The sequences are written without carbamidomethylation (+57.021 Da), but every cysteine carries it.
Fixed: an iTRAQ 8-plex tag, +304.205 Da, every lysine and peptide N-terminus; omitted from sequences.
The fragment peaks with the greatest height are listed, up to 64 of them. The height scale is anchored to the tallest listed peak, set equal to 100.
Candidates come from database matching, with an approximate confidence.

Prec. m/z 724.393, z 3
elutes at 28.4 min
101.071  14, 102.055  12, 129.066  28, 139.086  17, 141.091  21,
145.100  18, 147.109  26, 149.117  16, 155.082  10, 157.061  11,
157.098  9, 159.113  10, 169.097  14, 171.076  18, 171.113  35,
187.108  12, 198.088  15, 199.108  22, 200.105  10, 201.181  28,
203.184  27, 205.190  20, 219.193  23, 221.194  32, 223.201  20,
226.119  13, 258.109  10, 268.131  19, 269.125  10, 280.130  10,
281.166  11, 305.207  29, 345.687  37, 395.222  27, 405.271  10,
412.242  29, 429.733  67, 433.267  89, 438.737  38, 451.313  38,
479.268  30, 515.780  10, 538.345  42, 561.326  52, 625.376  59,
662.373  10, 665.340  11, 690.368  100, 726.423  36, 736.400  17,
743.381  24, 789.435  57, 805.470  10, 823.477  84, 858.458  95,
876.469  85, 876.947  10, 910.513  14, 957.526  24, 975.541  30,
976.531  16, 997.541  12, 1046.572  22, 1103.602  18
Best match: QQEVSVAGASSPTSSK (prob. 99%)
Chemical formula: C77[13C]14H155N25[15N]2O33; Monoisotopic mass: 2170.1691 Da; Explained intensity: 61%; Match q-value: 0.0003; Stretches of unproven order: none
Identified fragments:
101.071: immonium Q
102.055: immonium E
129.066: int(AG)
159.113: int(VS-CO)
169.097: int(VS-H2O)
171.113: int(VA)
187.108: int(VS)
199.108: int(PT)
258.109: int(QE)
405.271: a1
412.242: y5++
433.267: b1
451.313: y1
538.345: y2
561.326: b2
625.376: y3
662.373: a3
690.368: b3
726.423: y4
789.435: b4
805.470: y5-H2O
823.477: y5
858.458: b5-H2O
876.469: b5
910.513: y6
957.526: b6-H2O
975.541: b6
997.541: y7
1046.572: b7
1103.602: b8

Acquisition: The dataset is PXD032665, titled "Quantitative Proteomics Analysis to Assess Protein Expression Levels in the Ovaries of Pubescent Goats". Sample from Capra hircus. Sample conditions: strain: Anhui white goat; material: ovary; itraq mix: prepubertal and pubertal ovaries. The enzyme used for digestion was trypsin. Data acquired on Q Exactive HF.